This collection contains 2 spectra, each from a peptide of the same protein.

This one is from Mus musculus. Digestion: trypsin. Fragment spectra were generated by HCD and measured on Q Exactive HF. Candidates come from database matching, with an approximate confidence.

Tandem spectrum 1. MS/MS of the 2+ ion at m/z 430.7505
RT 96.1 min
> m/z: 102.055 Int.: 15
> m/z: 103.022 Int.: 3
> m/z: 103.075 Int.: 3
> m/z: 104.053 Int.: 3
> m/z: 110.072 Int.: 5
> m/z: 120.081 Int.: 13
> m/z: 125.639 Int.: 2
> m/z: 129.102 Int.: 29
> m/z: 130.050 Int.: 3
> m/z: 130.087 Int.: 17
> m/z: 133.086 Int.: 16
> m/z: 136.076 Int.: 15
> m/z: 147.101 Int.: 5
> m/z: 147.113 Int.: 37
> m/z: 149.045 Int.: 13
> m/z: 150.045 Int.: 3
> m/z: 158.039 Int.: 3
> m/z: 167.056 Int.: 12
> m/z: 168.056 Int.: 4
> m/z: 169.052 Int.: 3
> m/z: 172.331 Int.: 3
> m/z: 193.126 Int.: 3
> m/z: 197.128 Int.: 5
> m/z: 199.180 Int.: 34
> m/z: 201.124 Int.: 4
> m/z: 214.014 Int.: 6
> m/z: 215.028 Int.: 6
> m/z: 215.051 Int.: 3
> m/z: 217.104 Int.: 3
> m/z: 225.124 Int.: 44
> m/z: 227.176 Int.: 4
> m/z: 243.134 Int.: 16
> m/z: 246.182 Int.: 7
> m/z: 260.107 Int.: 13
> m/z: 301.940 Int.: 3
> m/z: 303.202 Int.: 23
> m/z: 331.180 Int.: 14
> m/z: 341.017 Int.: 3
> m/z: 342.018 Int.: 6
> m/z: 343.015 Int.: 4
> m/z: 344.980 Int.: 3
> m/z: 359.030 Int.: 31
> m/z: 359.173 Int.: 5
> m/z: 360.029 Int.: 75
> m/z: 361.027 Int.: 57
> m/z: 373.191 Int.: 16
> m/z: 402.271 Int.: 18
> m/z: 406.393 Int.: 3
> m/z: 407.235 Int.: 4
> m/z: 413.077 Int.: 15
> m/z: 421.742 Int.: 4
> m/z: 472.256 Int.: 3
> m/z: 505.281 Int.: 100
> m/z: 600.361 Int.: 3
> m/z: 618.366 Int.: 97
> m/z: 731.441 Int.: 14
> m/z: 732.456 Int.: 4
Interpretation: [+42.0106]-SLLCVGVK (99%)
Fragment assignments: 102.055 [a1]; 129.102 [y1-H2O]; 130.050 [b1]; 130.087 [y1-NH3]; 147.113 [y1]; 193.126 [y4-NH3^2]; 199.180 [internal LL-CO]; 225.124 [b2-H2O]; 227.176 [internal LL]; 243.134 [b2]; 246.182 [y2]; 260.107 [internal CVG]; 303.202 [y3]; 359.173 [internal CVGV]; 373.191 [internal LCVG]; 402.271 [y4]; 421.742 [precursor-H2O^2]; 505.281 [y5]; 618.366 [y6]

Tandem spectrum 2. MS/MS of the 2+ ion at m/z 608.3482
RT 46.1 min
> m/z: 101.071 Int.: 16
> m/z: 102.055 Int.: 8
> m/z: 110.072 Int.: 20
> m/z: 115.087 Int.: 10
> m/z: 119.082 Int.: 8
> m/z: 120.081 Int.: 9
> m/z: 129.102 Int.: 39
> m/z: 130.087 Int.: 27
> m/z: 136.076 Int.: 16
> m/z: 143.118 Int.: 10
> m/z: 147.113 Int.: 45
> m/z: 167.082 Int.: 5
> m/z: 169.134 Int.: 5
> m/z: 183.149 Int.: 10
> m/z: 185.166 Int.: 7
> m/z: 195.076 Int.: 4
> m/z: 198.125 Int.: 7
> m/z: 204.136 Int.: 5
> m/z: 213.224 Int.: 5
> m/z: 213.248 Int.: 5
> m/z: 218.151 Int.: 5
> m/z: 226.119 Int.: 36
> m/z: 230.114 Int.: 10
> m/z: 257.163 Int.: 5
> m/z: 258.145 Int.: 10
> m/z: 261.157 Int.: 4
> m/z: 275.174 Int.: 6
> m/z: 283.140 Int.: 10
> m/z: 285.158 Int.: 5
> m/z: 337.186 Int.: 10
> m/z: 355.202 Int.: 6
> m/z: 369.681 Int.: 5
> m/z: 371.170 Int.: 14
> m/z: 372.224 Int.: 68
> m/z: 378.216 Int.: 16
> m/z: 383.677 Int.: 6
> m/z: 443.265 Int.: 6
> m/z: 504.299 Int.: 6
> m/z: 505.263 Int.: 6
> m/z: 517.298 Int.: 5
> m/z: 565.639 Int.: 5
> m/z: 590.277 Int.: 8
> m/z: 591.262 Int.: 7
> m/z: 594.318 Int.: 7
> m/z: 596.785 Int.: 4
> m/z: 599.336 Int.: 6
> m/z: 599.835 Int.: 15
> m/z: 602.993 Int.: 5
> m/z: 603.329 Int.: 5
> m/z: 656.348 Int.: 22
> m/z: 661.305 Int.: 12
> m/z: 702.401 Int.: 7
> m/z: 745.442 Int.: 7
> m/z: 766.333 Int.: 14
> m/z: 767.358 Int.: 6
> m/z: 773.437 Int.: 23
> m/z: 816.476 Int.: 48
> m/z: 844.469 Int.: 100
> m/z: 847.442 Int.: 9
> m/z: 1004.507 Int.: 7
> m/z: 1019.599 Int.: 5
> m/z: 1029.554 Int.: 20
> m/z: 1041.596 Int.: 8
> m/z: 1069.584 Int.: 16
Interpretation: RISFPTAAPQK (99%)
Fragment assignments: 101.071 [imm. Q]; 120.081 [imm. F]; 129.102 [y1-H2O]; 130.087 [y1-NH3]; 147.113 [y1]; 198.125 [internal PQ-CO]; 226.119 [internal PQ]; 257.163 [y2-H2O]; 258.145 [y2-NH3]; 275.174 [y2]; 355.202 [y3-NH3]; 372.224 [y3]; 378.216 [b7-H2O^2]; 443.265 [y4]; 504.299 [b4]; 599.336 [precursor-H2O^2]; 599.835 [precursor-NH3^2]; 702.401 [b6]; 745.442 [a7]; 773.437 [b7]; 816.476 [a8]; 844.469 [b8]; 1041.596 [y10-H2O]; 1069.584 [b10]

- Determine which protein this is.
  Protein unc-13 homolog A (Unc13a, Q4KUS2).